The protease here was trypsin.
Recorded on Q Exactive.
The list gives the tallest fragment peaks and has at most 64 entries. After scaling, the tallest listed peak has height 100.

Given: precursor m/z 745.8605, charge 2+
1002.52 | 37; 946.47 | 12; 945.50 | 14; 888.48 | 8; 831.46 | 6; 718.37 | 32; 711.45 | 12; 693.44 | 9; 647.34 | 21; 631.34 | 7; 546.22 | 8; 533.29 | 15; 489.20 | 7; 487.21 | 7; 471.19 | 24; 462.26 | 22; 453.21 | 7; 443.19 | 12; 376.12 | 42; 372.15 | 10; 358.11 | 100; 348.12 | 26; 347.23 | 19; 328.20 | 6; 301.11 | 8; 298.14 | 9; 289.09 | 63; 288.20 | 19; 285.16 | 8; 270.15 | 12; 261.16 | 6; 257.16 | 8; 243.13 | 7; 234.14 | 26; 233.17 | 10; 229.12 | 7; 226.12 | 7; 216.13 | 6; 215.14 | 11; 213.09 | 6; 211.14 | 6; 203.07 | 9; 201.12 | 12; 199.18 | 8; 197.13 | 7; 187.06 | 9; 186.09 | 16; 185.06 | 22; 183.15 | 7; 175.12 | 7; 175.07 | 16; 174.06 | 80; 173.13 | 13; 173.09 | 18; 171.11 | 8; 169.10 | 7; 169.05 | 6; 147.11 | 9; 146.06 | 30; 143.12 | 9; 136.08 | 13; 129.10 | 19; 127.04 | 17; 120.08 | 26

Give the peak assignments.
mz,ion
358.11,b3-18
174.06,b1
289.09,b2
376.12,b3
1002.52,y11
718.37,y7
146.06,a1
234.14,y2
348.12,a3
471.19,b4-18
185.06,DS-18 internal
462.26,y4
647.34,y6
347.23,y3
129.10,y1-18
175.07,DS-28 internal
186.09,AN internal
533.29,y5
945.50,y10
173.13,SL-28 internal
201.12,SL internal
203.07,DS internal
147.11,y1
143.12,LG-28 internal
171.11,LG internal
285.16,LGGG internal
301.11,NAD internal
546.22,b5
888.48,y9
489.20,b4
229.12,DL internal
216.13,y2-18
831.46,y8

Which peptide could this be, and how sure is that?
[Acetyl]-MDSLGGGIANADLSK
Match confidence: 99%
Not ruled out: -